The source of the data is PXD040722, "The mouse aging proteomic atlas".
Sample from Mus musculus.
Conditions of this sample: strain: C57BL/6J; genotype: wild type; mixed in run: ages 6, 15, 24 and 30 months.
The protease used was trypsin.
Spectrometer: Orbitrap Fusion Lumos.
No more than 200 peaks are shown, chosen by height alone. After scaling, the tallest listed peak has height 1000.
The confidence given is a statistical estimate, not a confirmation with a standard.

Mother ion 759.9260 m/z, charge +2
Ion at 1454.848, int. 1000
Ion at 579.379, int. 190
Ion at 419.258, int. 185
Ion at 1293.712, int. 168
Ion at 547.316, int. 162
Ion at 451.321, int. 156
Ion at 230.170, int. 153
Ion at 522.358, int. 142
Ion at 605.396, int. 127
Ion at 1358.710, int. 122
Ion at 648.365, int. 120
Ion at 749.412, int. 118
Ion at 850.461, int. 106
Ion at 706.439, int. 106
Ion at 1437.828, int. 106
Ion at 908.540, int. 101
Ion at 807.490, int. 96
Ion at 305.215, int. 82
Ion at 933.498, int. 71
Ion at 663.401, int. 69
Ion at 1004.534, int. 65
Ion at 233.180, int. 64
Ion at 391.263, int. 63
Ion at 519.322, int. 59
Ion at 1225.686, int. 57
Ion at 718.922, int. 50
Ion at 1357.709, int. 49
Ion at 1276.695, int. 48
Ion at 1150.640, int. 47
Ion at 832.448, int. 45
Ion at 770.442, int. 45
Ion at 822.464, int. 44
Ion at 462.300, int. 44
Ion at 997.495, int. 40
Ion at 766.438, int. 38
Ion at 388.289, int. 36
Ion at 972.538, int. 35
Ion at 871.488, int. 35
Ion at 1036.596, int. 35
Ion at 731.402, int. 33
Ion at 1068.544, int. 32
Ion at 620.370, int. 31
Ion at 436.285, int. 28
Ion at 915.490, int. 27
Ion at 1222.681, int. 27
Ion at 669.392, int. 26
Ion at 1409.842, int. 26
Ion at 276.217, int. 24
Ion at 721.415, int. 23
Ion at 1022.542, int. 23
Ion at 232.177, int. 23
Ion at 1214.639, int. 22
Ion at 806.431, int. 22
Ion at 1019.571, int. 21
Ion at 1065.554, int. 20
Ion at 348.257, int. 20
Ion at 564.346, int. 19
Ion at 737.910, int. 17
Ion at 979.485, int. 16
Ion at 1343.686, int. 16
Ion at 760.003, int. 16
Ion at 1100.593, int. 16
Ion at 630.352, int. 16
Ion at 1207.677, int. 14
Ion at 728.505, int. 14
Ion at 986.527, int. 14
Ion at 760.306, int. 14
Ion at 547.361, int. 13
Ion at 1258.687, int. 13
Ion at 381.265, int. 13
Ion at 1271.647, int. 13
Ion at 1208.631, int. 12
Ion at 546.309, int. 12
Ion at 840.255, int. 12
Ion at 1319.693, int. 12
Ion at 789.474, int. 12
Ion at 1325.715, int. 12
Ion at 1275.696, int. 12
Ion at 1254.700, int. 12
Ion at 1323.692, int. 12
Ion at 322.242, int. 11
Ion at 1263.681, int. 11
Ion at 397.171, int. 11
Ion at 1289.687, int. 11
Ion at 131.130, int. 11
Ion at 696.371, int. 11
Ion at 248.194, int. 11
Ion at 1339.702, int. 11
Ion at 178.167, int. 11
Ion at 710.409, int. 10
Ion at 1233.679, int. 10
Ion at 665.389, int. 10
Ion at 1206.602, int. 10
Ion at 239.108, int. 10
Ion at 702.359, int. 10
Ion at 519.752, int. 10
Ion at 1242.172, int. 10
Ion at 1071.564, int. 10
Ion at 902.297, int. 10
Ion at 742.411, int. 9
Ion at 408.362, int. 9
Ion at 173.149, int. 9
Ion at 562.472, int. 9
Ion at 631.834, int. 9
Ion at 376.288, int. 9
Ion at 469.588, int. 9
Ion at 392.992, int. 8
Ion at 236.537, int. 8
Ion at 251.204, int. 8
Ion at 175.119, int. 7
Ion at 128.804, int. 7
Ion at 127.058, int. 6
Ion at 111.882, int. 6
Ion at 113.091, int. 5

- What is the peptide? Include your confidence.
  [TMTpro]-NQTTTM[Oxidation]AK[TMTpro]
Estimated confidence: 99%
Other possibilities: none in contention

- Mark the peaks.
  305.22 intact tag, 391.26 a1, 419.26 b1, 451.32 y1, 519.32 a2, 522.36 y2, 547.32 b2, 605.40 y3-CH4SO, 620.37 a3, 630.35 b3-H2O, 648.37 b3, 669.39 y3, 706.44 y4-CH4SO, 721.42 a4, 731.40 b4-H2O, 749.41 b4, 770.44 y4, 807.49 y5-CH4SO, 822.46 a5, 832.45 b5-H2O, 850.46 b5, 871.49 y5, 908.54 y6-CH4SO, 933.50 b6-CH4SO, 972.54 y6, 979.49 b6-H2O, 997.50 b6, 1004.53 b7-CH4SO, 1036.60 y7-CH4SO, 1100.59 y7

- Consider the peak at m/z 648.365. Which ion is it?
  You are looking at b3 at m/z 648.365, which corresponds to the first 3 residues (NQT), charge 1+.

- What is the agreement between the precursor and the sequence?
  The expected m/z is 759.9257, making the error +0.4 ppm.

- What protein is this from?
  Nuclear pore complex protein Nup54 (Nup54, Q8BTS4), residues 367 to 374.